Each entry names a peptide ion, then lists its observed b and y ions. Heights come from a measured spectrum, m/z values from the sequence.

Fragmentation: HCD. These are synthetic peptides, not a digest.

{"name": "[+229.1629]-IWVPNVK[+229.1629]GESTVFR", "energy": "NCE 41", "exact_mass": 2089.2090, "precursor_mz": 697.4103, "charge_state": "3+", "m_z": [175.12,322.19,343.25,421.26,522.30,529.33,576.83,609.34,626.37,628.40,648.42,676.93,683.39,725.45,731.91,738.38,741.45,781.45,784.96,795.40,835.49,839.50,874.49,885.02,938.57,958.56,1152.66,1251.73,1365.77,1462.82,1561.89], "h": [51.0,7.0,100.0,5.0,5.0,99.0,5.0,23.0,7.0,64.0,7.0,3.0,6.0,3.0,68.0,4.0,7.0,12.0,6.0,20.0,6.0,8.0,7.0,2.0,3.0,3.0,7.0,2.0,3.0,31.0,2.0], "ann": ["y1","y2","b1","y3","y4","b2","y8^2","y5","y9^2","b3","b7^2","b8^2","y10^2","b4","y11^2","y6","b9^2","y12^2","b10^2","y7","b11^2","b5","y13^2","b12^2","b6","b13^2","y8","y9","y10","y11","y12"]}

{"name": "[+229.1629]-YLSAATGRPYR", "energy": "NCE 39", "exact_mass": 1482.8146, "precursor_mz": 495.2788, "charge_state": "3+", "m_z": [175.12,218.12,324.68,338.18,375.21,393.23,435.24,446.24,489.76,506.32,525.30,546.30,573.83,593.35,655.36,735.42,891.48,893.49,978.51,1091.60], "h": [82.0,7.0,6.0,6.0,15.0,57.0,100.0,7.0,22.0,62.0,19.0,53.0,8.0,88.0,21.0,43.0,6.0,6.0,12.0,5.0], "ann": ["y1","y3^2","y5^2","y2","y6^2","b1","y3","y8^2","y9^2","b2","b8^2","y10^2","b9^2","b3","b10^2","b5","y8","b7","y9","y10"]}

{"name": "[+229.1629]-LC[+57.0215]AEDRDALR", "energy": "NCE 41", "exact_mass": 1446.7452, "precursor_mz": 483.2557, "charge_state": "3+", "m_z": [175.12,288.20,315.69,343.25,359.24,373.20,473.24,474.27,487.75,503.28,545.26,553.26,574.32,580.78,630.37,637.32,703.36,818.39,1089.52], "h": [100.0,14.0,58.0,42.0,75.0,40.0,4.0,47.0,8.0,64.0,86.0,17.0,31.0,22.0,3.0,9.0,26.0,16.0,7.0], "ann": ["y1","y2","y5^2","b1","y3","y6^2","y8^2","y4","b6^2","b2","b7^2","y9^2","b3","b8^2","y5","b9^2","b4","b5","b7"]}

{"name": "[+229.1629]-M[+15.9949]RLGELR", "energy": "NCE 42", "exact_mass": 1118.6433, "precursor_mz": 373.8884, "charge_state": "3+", "m_z": [175.12,209.13,288.20,372.23,417.25,474.27,587.35,743.45], "h": [100.0,2.0,67.0,23.0,15.0,79.0,32.0,2.0], "ann": ["y1","y3^2","y2","y6^2","y3","y4","y5","y6"]}

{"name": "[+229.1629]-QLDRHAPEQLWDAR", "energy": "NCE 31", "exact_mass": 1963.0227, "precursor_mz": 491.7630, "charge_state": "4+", "m_z": [175.12,246.16,274.13,293.84,317.52,330.68,349.87,358.23,361.18,371.72,392.88,435.57,440.25,473.26,475.77,507.75,524.30,535.29,547.26,586.34,588.82,652.85,660.35,709.39,742.44,788.40,917.45,950.54], "h": [12.0,71.0,4.0,1.0,3.0,2.0,4.0,2.0,34.0,5.0,20.0,32.0,21.0,3.0,69.0,1.0,3.0,2.0,70.0,8.0,87.0,100.0,36.0,21.0,3.0,6.0,2.0,2.0], "ann": ["y1","y2","y4^2","b5^3","b6^3","y5^2","b7^3","b1","y3","b4^2","b8^3","b9^3","b5^2","b10^3","b6^2","y8^2","b7^2","b11^3","y4","b3","b8^2","b9^2","y5","b10^2","b4","y6","y7","b6"]}

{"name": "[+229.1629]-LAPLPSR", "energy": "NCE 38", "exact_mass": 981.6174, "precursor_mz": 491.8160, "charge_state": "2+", "m_z": [175.12,262.15,343.25,359.20,414.29,472.29,511.34,569.34,624.43,640.38,808.51], "h": [77.0,3.0,67.0,21.0,100.0,2.0,19.0,49.0,83.0,45.0,14.0], "ann": ["y1","y2","b1","y3","b2","y4","b3","y5","b4","y6","b6"]}

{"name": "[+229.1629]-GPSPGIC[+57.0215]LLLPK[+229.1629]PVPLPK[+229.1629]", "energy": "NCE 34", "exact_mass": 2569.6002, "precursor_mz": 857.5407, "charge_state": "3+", "m_z": [287.19,342.24,376.28,384.24,471.28,473.33,586.41,618.93,625.35,667.45,683.47,723.99,738.43,780.54,782.53,837.08,846.52,879.59,895.04,898.47,917.09,944.58,1011.55,1049.65,1050.67,1124.63,1142.72,1237.72,1333.90,1446.98], "h": [9.0,1.0,3.0,1.0,14.0,67.0,3.0,3.0,5.0,100.0,67.0,21.0,14.0,4.0,4.0,1.0,87.0,47.0,1.0,13.0,3.0,34.0,16.0,10.0,7.0,25.0,2.0,30.0,20.0,2.0], "ann": ["b1","y4^2","y1","b2","b3","y2","y3","y7^2","b5","y8^2","y4","y9^2","b6","y10^2","y5","y11^2","b12^2","y6","b13^2","b7","y12^2","b14^2","b8","b16^2","y15^2","b9","y17^2","b10","y8","y9"]}

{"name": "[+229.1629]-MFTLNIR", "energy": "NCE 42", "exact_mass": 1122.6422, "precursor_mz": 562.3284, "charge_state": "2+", "m_z": [175.12,288.20,361.21,402.25,508.28,515.33,609.33,616.38,722.41,763.45,836.45], "h": [100.0,16.0,45.0,7.0,43.0,10.0,86.0,14.0,40.0,26.0,48.0], "ann": ["y1","y2","b1","y3","b2","y4","b3","y5","b4","y6","b5"]}

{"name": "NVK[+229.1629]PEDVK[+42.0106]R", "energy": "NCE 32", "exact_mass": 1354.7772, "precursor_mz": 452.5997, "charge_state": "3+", "m_z": [175.12,214.12,286.19,345.22,393.21,444.29,559.32,571.38,571.84,621.37,688.36,785.42], "h": [11.0,25.0,30.0,4.0,59.0,19.0,23.0,26.0,76.0,3.0,19.0,100.0], "ann": ["y1","b2","b3^2","y2","y6^2","y3","y4","b3","y7^2","y8^2","y5","y6"]}

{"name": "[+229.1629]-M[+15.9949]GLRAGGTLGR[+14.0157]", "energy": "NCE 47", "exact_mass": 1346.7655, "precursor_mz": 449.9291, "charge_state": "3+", "m_z": [189.13,246.16,359.24,377.21,401.24,434.23,457.78,460.29,486.29,517.31,574.33,645.37,801.47], "h": [100.0,34.0,33.0,8.0,17.0,19.0,8.0,15.0,65.0,31.0,85.0,85.0,4.0], "ann": ["y1","y2","y3","b1","y8^2","b2","y9^2","y4","y10^2","y5","y6","y7","y8"]}

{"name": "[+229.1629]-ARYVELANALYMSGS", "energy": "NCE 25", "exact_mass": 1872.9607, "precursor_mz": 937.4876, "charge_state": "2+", "m_z": [250.10,301.21,381.14,544.21,573.83,609.35,657.29,665.89,719.44,747.42,812.94,848.48,856.46,884.97,961.57,1032.60,1146.65,1217.68,1330.77,1493.83], "h": [5.0,2.0,10.0,10.0,5.0,27.0,3.0,61.0,3.0,100.0,54.0,5.0,45.0,20.0,4.0,4.0,3.0,5.0,12.0,5.0], "ann": ["y3","b1","y4","y5","b8^2","b9^2","y6","b10^2","b4","b11^2","b12^2","b5","b13^2","b14^2","b6","b7","b8","b9","b10","b11"]}